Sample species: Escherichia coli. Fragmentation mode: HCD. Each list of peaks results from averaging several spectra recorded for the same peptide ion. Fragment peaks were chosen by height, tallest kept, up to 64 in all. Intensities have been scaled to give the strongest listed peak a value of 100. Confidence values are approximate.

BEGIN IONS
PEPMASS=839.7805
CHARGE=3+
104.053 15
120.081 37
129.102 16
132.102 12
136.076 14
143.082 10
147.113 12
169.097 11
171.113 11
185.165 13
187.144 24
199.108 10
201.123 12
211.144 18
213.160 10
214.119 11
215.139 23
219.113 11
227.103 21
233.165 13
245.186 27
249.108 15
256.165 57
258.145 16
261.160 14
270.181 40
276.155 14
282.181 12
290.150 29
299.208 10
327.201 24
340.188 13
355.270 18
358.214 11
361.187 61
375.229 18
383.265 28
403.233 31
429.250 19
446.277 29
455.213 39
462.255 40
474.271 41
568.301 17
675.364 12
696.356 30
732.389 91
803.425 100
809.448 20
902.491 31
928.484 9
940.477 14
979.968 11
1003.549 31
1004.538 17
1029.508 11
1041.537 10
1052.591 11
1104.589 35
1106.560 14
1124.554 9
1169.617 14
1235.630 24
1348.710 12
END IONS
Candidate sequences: {"AAIFAPELDLQLMTTVAGNVSVEK": 0.99}
Molecular formula: C112H185N27O36S
Calculated mass: 2516.3196 Da
Share of listed intensity explained: 66%
Protein: Non-specific ribonucleoside hydrolase RihC (rihC, P22564)
Protein positions: 21-44
Stretches of unproven order: P6-D9, L10-Q11, N19-V20
Matched peaks:
ion	m/z
imm(M)	104.053
imm(F)	120.081
y1-H2O+	129.102
b2+	143.082
y1+	147.113
internal AP	169.097
internal VA	171.113
internal PE-CO	199.108
internal TV	201.123
internal NV	214.119
internal FA	219.113
internal PE	227.103
internal IF-CO	233.165
b3+	256.165
y2-H2O+	258.145
internal IF	261.160
y2+	276.155
internal PEL	340.188
y3+	375.229
b4+	403.233
internal IFAP	429.250
a5+	446.277
internal PELD	455.213
y4+	462.255
b5+	474.271
internal PELDL	568.301
y6+	675.364
internal PELDLQ	696.356
y7+	732.389
y8+	803.425
y9+	902.491
b9+	928.484
y10+	1003.549
y10+ 13C	1004.538
y11+	1104.589
b11+	1169.617
y12+	1235.630
y13+	1348.710